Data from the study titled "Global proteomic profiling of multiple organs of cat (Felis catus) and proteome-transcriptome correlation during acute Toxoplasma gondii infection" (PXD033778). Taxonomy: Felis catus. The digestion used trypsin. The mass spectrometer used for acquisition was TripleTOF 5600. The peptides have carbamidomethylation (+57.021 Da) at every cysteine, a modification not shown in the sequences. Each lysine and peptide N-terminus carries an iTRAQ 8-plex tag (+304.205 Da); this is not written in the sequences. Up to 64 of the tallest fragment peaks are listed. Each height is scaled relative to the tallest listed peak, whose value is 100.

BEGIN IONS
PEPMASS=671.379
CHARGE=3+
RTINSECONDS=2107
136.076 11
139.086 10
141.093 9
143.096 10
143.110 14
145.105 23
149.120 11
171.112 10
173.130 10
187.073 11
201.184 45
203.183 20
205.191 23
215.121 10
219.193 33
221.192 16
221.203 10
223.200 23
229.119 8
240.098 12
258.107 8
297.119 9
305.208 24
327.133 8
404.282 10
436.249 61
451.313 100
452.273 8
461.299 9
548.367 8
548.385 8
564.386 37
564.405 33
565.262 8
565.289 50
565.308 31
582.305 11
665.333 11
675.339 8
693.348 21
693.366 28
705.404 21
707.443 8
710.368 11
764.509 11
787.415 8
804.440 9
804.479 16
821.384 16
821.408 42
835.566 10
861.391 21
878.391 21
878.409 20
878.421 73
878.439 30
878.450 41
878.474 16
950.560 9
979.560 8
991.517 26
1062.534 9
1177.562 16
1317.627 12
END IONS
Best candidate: MEQQGLADASLLK, near certain
Formula: C73[13C]14H150N22[15N]2O27S
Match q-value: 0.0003
Species: Felis catus
Neutral mass: 2011.115 Da
Residues the ladder does not order: S10-L11
Assigned peaks:
* 258.11 = internal ADA
* 305.21 = intact tag
* 436.25 = b1
* 451.31 = y1
* 564.41 = y2
* 565.29 = b2
* 675.34 = b3-H2O
* 693.35 = b3
* 764.51 = y4
* 821.41 = b4
* 835.57 = y5
* 861.39 = b5-NH3
* 878.44 = b5
* 950.56 = y6
* 991.52 = b6
* 1062.53 = b7
* 1177.56 = b8
* 1317.63 = b10-H2O